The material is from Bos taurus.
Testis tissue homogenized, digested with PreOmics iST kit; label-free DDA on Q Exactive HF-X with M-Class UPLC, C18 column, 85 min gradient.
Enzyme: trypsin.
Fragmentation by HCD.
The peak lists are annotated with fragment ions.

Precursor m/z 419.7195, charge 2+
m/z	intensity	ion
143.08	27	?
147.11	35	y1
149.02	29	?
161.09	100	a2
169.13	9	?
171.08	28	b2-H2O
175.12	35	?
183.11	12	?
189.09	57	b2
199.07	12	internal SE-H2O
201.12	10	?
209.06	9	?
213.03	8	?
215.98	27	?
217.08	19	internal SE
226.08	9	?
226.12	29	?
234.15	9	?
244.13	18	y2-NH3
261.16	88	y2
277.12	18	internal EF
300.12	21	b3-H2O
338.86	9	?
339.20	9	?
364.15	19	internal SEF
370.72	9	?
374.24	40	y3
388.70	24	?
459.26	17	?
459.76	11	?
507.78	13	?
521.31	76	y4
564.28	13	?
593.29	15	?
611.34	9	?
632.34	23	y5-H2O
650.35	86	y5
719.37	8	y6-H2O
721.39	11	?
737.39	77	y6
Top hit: TSEFLNK
Match confidence: secure
Monoisotopic mass: 837.4232 Da
Error: +1.4 ppm
Explained intensity: 67%
Cleavages seen: 6 of 6
From protein: Endoplasmin (HSP90B1, Q95M18)
Residues: 171-177
Organism: Bos taurus
Observed mass: 837.424 Da